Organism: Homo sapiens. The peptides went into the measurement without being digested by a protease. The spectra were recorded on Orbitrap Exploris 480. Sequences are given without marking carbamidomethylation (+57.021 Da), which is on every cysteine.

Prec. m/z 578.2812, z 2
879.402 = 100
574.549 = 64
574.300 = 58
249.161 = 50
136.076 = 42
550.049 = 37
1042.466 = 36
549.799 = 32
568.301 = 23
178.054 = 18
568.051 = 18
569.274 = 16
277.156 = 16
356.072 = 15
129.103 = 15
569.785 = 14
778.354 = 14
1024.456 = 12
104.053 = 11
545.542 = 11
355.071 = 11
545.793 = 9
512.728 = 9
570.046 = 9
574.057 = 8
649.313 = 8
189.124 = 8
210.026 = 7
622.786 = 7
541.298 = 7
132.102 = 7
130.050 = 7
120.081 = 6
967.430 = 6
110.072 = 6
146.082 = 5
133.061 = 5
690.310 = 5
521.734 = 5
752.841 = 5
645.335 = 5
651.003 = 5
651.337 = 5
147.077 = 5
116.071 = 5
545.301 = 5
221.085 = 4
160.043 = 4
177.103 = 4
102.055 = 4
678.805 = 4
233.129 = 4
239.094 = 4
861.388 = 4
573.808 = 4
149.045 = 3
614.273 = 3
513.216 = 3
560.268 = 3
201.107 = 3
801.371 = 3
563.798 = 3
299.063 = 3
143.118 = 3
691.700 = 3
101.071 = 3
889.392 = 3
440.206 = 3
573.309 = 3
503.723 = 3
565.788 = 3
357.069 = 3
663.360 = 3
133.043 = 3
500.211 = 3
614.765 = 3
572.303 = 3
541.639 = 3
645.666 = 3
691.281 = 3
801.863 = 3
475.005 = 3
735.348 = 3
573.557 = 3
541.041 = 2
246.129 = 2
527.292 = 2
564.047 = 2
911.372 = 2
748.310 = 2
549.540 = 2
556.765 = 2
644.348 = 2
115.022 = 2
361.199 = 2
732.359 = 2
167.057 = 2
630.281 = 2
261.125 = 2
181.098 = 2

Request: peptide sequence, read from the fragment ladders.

From precursor m/z 578.2812 and charge 2+, the neutral mass comes to 1154.548 Da.

Starting from water plus a proton (19.018), the y series reads from the C-terminus:
y1 132.102: +113.084 = L/I
y2 189.124: +57.022 = G
y ion 649.313: +460.189 = a gap that this step does not resolve
y ion 778.354: +129.041 = E
y ion 879.402: +101.048 = T
y ion 1042.466: +163.064 = Y
Last y -> MH+ (whole peptide): 113.09 = L/I

In the b series, reading runs from the N-terminus and begins at a proton (1.007):
b2 277.156: +276.149 = maybe L/I + Y; order not shown
b ion 967.430: +690.274 = a gap that this step does not resolve
b ion 1024.456: +57.026 = G
End of the b ladder to MH+ - H2O: 113.09 = L/I

Reading, N- to C-terminus: LYTE<gap 460.189>GL (unresolved stretches are given as masses). L is written for L/I.

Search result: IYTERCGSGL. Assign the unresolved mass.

The gap of 460.189 is RC[Carbamidomethyl]GS, calculated 460.185.
Peptide mass: 1154.539 Da (calculated).

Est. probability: 99%
Peak annotations: 102.055 [E immonium]; 132.102 [y1]; 133.043 [C(cam) immonium]; 136.076 [Y immonium]; 189.124 [y2]; 249.161 [a2]; 277.156 [b2]; 440.206 [y8^2]; 503.723 [b9-H2O^2]; 512.728 [b9^2]; 521.734 [y9^2]; 569.274 [precursor-H2O^2]; 645.335 [b5-H2O]; 649.313 [y6]; 778.354 [y7]; 861.388 [y8-H2O]; 879.402 [y8]; 967.430 [b8]; 1024.456 [b9]; 1042.466 [y9]